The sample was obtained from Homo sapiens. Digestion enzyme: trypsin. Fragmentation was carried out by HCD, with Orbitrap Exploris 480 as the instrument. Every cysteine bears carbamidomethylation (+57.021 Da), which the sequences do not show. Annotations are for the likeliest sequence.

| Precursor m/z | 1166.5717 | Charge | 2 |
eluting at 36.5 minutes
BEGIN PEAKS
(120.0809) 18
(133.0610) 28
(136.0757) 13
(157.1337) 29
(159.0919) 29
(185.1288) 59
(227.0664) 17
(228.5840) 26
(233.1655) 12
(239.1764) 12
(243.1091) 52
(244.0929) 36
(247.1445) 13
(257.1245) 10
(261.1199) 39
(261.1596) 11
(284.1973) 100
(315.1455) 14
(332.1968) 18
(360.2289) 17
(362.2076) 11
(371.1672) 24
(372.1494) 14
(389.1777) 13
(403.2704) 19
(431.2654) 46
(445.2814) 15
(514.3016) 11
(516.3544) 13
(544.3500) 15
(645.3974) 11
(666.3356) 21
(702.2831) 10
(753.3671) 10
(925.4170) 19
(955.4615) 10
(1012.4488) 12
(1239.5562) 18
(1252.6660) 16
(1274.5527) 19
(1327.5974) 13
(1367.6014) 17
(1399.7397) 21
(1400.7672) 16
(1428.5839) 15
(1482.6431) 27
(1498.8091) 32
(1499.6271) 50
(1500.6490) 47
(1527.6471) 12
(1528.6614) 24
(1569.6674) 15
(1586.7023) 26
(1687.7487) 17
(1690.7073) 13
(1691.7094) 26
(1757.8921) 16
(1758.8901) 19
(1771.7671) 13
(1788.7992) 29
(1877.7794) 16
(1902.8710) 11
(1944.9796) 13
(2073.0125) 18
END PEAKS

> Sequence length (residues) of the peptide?
Residue count: 21.

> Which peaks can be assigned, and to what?
imm(F) 120.08; y1 133.06; a2 157.13; imm(W) 159.09; b2 185.13; internal FL-28 233.17; y2-18 243.11; y2-17 244.09; internal VF 247.14; internal QQ 257.12; y2 261.12; internal FL 261.16; b3 284.20; internal WQ 315.15; internal LVF 360.23; internal FLT 362.21; y3-18 371.17; y3-17 372.15; y3 389.18; a4 403.27; b4 431.27; a5 516.35; b5 544.35; b6 645.40; internal PQGHFV 666.34; b12 1252.67; y11 1274.55; b13 1399.74; y13-17 1482.64; b14 1498.81; y14-17 1569.67; y14 1586.70; y15 1687.75; b17 1757.89; b17 iso1 1758.89; y16-17 1771.77; y16 1788.80

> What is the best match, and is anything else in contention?
ALVFLTTSPQGHFVGSDWQQN (almost certain, 99%)

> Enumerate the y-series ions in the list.
y1, y2, y3, y11, y14, y15 and y16.

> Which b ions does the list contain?
b2, b3, b4, b5, b6, b12, b13, b14 and b17.

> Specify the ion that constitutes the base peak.
m/z 284.1973 is b3: the first 3 residues (ALV), charge 1+.

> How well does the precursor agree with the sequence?
Theoretical m/z = 1166.5715, thus error = +0.2 ppm.